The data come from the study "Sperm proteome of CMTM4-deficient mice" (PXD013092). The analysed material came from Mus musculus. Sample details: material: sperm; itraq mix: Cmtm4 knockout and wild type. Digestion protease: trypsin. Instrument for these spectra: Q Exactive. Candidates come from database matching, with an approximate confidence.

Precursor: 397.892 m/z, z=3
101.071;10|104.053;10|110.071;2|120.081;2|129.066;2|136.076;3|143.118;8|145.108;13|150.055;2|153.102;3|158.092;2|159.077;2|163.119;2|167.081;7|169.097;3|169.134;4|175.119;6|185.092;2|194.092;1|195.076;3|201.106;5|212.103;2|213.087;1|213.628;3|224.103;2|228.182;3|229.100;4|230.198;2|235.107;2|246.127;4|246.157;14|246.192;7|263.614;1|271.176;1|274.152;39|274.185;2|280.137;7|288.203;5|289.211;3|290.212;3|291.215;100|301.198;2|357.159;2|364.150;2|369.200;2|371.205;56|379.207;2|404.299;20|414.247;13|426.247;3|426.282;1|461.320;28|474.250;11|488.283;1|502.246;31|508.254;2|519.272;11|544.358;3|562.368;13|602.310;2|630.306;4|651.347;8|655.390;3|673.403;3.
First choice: [+144.1021]-EPMQTGIK[+144.1021] (prob. 0.70); [+144.1021]-EPMQTGLK[+144.1021] (prob. 0.30)
Neutral mass: 1190.654 Da
Labelled peaks (top candidate):
imm(Q)	101.071
imm(M)	104.053
whole tag	145.108
internal-TG	159.077
internal-PM-CO	201.106
internal-PM	229.100
a1+	246.157
b1+	274.152
y1-NH3+	274.185
y1+	291.215
internal-PMQ	357.159
b2+	371.205
y2+	404.299
y3+	461.320
a3+	474.250
b3+	502.246
y4-H2O+	544.358
y4+	562.368
a4+	602.310
b4+	630.306
y5-NH3+	673.403